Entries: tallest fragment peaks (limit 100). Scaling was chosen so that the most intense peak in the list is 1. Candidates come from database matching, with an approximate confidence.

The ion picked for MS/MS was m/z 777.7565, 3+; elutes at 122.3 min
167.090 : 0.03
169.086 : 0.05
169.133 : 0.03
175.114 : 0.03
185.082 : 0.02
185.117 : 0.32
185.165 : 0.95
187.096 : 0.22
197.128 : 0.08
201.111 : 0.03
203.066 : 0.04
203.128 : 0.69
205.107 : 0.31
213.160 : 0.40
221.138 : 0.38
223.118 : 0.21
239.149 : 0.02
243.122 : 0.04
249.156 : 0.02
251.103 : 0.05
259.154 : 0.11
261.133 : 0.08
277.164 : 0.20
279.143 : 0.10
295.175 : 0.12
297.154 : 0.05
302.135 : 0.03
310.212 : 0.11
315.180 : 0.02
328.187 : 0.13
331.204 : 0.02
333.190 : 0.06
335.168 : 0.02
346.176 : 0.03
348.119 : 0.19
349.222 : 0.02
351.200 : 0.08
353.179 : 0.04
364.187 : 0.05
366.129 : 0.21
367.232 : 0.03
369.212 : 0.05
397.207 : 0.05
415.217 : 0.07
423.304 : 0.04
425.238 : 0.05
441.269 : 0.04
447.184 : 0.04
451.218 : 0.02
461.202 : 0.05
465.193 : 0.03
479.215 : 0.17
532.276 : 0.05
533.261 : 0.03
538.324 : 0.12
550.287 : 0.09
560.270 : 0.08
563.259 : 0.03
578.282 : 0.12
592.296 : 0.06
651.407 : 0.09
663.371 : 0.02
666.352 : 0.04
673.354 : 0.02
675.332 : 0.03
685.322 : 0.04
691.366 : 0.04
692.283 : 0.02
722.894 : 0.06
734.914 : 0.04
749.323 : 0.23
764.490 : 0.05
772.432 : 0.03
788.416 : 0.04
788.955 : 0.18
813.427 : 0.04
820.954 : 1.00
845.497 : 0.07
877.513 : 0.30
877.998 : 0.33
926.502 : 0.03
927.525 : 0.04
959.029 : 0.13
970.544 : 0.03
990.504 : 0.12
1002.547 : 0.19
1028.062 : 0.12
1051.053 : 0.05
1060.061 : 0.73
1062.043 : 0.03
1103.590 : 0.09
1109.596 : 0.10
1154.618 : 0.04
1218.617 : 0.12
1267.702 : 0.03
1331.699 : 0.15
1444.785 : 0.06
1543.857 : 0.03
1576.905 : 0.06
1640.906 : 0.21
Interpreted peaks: y5 at 563.26, y7 at 749.32, y9 at 990.50, y10 at 1103.59, y11 at 1218.62, y12 at 1331.70, y12^2 at 666.35, y13 at 1444.79, y13^2 at 722.89, y14 at 1543.86, y14^2 at 772.43, y15 at 1640.91, y15^2 at 820.95, y17^2 at 959.03, y18^2 at 1002.55, y19^2 at 1060.06, y20^2 at 1109.60, b2 at 213.16, b3 at 328.19, b4 at 415.22, b5 at 578.28, b6 at 691.37, b7 at 788.42, y7-CH4SO at 685.32, y8-CH4SO at 813.43, y9-CH4SO at 926.50, y11-CH4SO at 1154.62, y12-CH4SO at 1267.70, y15-CH4SO at 1576.91, y15-CH4SO^2 at 788.96, y18-CH4SO^2 at 970.54, y19-CH4SO^2 at 1028.06, y19-H2O^2 at 1051.05, b4-H2O at 397.21, b5-H2O at 560.27, b6-H2O at 673.35, a2 at 185.17, a5 at 550.29, a6 at 663.37, internal-PV-CO at 169.13, internal-PV at 197.13, internal-DS at 203.07, internal-SY at 251.10, internal-VDS at 302.14, internal-LPV at 310.21, internal-SYL-H2O at 346.18, internal-DSY-H2O at 348.12, internal-SYL at 364.19, internal-DSY at 366.13, internal-VILD at 441.27, internal-DSYL at 479.22, internal-PVILD at 538.32, internal-PVILDI at 651.41
Candidate: IVDSYLPVILDIIKGEM[+15.9949]SRPG - 0.99
Modified residues: oxidation on M17 | Formula: C105H175N25O32S | Share of listed intensity explained: 61% | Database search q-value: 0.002 | Protein match: Prosaposin (PSAP, P07602) | Taxon: Homo sapiens | Measured neutral mass: 2330.248 Da | Residues whose order the peaks leave open: I13-K14, G15-E16, M17-G21

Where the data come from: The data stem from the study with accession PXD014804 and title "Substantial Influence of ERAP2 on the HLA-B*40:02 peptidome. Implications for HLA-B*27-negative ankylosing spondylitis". This one is from Homo sapiens. Sample details: strain: HMy2.C1R transfected with HLA-B*40:02; material: B lymphoblastoid cells; extract: HLA class I-bound peptides (W6/32 immunoaffinity, acid elution). Undigested sample; no protease applied. MS instrument: Q Exactive | fragmentation: HCD.